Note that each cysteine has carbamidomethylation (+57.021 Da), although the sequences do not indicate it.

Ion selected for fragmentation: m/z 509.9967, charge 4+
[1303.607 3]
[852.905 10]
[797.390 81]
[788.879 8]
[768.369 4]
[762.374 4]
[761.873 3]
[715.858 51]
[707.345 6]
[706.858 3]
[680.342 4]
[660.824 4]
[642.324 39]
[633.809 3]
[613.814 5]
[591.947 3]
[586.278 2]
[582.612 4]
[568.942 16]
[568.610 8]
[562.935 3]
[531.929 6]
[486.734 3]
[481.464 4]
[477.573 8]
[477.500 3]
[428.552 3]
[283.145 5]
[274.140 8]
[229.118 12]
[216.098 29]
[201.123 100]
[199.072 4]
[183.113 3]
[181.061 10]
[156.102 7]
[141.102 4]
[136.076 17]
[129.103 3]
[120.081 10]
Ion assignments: 274.140 [y3+ +PSA], 613.814 [y11++], 642.324 [y12++ +G], 428.552 [y12+++], 715.858 [y13++ +F], 477.573 [y13+++], 797.390 [y14++ +Y], 531.929 [y14+++], 229.118 [b2+ +DI], 633.809 [y12-NH3++], 706.858 [y13-H2O++], 707.345 [y13-NH3++], 788.879 [y14-NH3++], 852.905 [y15-NH3++], 201.123 [a2+], 216.098 [internal SQ], 120.081 [Imm-F], 136.076 [Imm-Y]
Best candidate: DISQYFGCGRTGRHKPSA
Confidence: 90%
Other possibilities: none close
Mods: only the fixed ones
Elemental formula: C86H133N29O27S
Theoretical neutral mass: 2035.9646 Da
Matched intensity: 80%
Bond coverage: 6 of 17
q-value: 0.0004
From protein: Golgi-specific brefeldin A-resistance guanine nucleotide exchange factor 1 (LOC113503891, A0A7E5WNB1)
Protein positions: 642-659
Residues whose order the peaks leave open: D1-I2, S3-Q4, C8-K15, P16-A18

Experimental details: Sample: Trichoplusia ni. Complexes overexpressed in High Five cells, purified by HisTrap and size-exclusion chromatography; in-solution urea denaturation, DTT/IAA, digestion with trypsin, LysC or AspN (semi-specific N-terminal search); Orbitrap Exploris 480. Conditions of this sample: strain: High Five cells; material: purified recombinant human UBR4/KCMF1/CALM1 complex with copurified insect proteins; extract: HisTrap affinity and size-exclusion purification. Proteins were subjected to digestion with Asp-N. These are HCD spectra acquired on Orbitrap Exploris 480.